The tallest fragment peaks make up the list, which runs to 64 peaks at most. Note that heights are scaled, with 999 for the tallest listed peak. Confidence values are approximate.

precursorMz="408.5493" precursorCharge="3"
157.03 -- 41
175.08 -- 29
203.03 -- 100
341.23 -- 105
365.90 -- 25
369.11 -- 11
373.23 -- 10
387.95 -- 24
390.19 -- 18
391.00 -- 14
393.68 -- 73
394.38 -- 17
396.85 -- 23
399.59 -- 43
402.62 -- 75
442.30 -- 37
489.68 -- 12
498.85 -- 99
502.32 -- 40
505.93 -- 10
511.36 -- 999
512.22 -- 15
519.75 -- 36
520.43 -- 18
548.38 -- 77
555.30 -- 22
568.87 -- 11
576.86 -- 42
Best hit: LARSANIAT[Phospho]AR - 0.60 or LARS[Phospho]ANIATAR - 0.40
Neutral mass: 1222.626 Da
Ion assignments for the leading candidate: 175.08 y(1), 341.23 b(3), 402.62 precursor-H2O+++, 442.30 y(8)++, 511.36 y(9)-H2O++

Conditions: The sample under study is from Homo sapiens. Recorded for this sample: strain: 293FT; material: cell lysate immunoprecipitate; extract: co-immunoprecipitation, in-gel tryptic digest. Fragment masses are of low resolution, good to about 0.5 m/z.